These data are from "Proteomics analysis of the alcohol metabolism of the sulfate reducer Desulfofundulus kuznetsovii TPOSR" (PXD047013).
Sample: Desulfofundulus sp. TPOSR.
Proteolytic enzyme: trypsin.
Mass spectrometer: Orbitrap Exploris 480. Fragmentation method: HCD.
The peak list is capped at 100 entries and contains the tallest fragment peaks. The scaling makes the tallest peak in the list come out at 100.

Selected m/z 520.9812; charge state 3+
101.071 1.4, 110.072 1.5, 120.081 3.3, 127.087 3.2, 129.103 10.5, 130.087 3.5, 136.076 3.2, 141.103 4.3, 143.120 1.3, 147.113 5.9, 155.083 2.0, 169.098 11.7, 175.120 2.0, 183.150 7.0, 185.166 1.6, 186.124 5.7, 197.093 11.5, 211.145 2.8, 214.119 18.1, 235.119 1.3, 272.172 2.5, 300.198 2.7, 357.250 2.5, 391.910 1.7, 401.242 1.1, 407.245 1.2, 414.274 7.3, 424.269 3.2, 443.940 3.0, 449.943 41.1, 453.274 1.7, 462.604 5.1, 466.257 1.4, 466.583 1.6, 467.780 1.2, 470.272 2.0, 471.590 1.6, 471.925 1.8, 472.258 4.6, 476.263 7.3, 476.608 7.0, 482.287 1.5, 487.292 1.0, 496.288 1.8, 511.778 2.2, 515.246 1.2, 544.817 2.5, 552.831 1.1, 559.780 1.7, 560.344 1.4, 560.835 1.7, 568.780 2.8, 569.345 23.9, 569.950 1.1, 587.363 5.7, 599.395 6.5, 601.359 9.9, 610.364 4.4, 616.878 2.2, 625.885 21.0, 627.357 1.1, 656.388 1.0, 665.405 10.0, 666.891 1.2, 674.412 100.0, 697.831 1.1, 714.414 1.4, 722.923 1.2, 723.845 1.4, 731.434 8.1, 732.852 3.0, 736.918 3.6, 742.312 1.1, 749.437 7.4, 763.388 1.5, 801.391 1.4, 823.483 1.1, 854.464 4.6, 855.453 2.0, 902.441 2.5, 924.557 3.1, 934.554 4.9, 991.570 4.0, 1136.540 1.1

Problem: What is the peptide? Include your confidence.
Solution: VNPLGRPLDGKGPIK 99%

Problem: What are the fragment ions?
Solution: 147.113 (y1), 357.250 (y3), 414.274 (y4), 599.395 (y6), 300.198 (y6 2+), 714.414 (y7), 924.557 (y9), 569.345 (y11 2+), 625.885 (y12 2+), 674.412 (y13 2+), 449.943 (y13 3+), 731.434 (y14 2+), 214.119 (b2), 129.103 (y1-H2O), 130.087 (y1-NH3), 560.344 (y11-H2O 2+), 560.835 (y11-NH3 2+), 616.878 (y12-H2O 2+), 665.405 (y13-H2O 2+), 722.923 (y14-NH3 2+), 197.093 (b2-NH3), 186.124 (a2), 127.087 (int(GP-CO)), 155.083 (int(GP)), 183.150 (int(PL-CO)), 211.145 (int(PL)), 424.269 (int(PLGR))